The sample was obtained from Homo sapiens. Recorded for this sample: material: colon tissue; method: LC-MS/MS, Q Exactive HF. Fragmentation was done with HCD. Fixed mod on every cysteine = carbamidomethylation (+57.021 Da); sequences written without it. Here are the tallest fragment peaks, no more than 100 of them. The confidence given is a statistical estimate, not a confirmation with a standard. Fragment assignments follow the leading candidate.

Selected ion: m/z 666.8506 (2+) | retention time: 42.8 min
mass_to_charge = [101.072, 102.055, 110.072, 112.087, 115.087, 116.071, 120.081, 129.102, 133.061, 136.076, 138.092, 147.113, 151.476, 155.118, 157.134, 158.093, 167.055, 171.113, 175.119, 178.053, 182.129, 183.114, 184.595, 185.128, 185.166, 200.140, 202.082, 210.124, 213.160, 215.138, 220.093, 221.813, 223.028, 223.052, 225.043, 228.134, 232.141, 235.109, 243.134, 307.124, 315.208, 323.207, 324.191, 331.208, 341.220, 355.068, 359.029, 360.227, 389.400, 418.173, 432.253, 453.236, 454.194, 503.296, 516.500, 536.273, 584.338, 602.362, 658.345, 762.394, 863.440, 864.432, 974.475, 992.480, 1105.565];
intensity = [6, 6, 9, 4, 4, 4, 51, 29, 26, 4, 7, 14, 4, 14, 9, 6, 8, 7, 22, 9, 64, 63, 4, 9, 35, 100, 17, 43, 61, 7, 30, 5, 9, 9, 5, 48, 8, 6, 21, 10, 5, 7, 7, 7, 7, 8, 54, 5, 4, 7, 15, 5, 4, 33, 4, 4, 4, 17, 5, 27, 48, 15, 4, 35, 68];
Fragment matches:
- 101.072: a1
- 102.055: E immonium
- 112.087: R-NH3 immonium
- 158.093: y1-NH3
- 171.113: int(VA)
- 175.119: y1
- 185.166: int(VL-CO)
- 200.140: a2
- 210.124: b2-H2O
- 213.160: int(VL)
- 215.138: int(LE-CO)
- 228.134: b2
- 232.141: y2
- 243.134: int(LE)
- 323.207: b3-H2O
- 324.191: b3-NH3
- 331.208: y3
- 341.220: b3
- 432.253: y4
- 453.236: b4-NH3
- 503.296: y5
- 602.362: y6
- 658.345: parent-NH3++
- 762.394: y7
- 863.440: y8
- 974.475: y9-H2O
- 992.480: y9
- 1105.565: y10
What it could be:
* QVLETCVATVGR, 99%
Monoisotopic mass: 1331.6867 Da
Explained intensity: 55%
Source protein: Large ribosomal subunit protein uL2m (MRPL2, Q5T653)
Order not fixed by the main ion series: Q1-V2